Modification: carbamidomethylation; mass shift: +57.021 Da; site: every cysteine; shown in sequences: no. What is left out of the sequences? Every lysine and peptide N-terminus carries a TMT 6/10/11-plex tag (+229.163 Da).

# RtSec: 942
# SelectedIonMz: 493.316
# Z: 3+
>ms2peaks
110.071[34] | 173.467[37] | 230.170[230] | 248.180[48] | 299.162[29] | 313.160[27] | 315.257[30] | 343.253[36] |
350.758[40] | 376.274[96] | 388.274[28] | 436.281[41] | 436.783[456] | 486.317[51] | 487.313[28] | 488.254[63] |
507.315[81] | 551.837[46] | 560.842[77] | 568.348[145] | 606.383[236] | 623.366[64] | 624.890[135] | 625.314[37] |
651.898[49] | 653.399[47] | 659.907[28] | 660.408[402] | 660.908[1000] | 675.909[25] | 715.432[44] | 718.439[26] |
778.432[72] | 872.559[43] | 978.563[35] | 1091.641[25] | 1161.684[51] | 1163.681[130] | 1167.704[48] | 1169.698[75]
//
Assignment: IKGDVMK
Reliability: 99%
Lower-ranked matches: n/a
Modified residues: only the fixed ones
Chemical formula: C58[13C]12H123N12[15N]3O16S
Monoisotopic mass: 1476.9307 Da
Explained intensity: 38%
Protein: Putative lipid transfer protein (CTHT_0052550, G0SDP8)
Residues: 103-109
Protein's organism: Chaetomium thermophilum
Precursor neutral mass: 1476.926 Da
Order not fixed by the main ion series: G3-D4
Labelled peaks:
| m/z | ion |
|---|---|
| 436.78 | b4++ |
| 606.38 | y3 |
| 230.17 | tag ion |
| 568.35 | y6++ |
| 376.27 | y1 |
| 507.32 | y2 |
| 778.43 | y5 |
| 486.32 | b5++ |
| 551.84 | b6++ |
| 872.56 | b4 |
| 350.76 | b2++ |
| 343.25 | b1 |
| 315.26 | a1 |
| 487.31 | prec-H2O+++ |

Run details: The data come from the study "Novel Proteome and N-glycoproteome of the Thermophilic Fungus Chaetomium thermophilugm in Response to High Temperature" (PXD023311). Species sampled: Thermochaetoides thermophila. Recorded for this sample: strain: CGMCC 3.17990; material: mycelium; medium: CCM medium; time: 3 days growth; temperature: 30, 50 and 55 °C mixed in one TMT set; fraction: 17. Digested with trypsin. Run on Q Exactive Plus, fragmented with HCD.